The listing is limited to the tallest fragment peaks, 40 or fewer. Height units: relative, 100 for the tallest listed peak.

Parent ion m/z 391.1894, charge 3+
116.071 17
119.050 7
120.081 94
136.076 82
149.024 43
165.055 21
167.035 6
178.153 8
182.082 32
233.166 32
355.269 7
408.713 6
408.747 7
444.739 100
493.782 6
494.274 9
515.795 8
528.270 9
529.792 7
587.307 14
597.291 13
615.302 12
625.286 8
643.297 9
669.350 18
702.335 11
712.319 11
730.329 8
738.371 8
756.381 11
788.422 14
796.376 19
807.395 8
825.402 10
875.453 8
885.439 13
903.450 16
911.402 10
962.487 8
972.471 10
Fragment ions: y(1) (182.082), y(6) (796.376), y(7) (911.402), b(5) (669.350), b(6)++ (408.713), b(7) (903.450), b(7)-H2O (885.439), b(8)-H2O (972.471), a(2) (233.166), a(7) (875.453), internal HRFS (528.270), imm F (120.081), imm Y (136.076)
Suggested sequence: FLDHRFSSY
Probability correct: 99%
Runners-up: none
Mods: none
Chemical formula: C55H74N14O15
Theoretical neutral mass: 1170.5458 Da
Mass error: +0.5 ppm
Explained intensity: 47%
Cleavages seen: 6 of 8
Organism: Homo sapiens

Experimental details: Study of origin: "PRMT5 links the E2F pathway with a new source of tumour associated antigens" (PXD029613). The sample was prepared from Homo sapiens. A protease was not used on the sample before the peptides were measured. These spectra were measured on Orbitrap Fusion Lumos.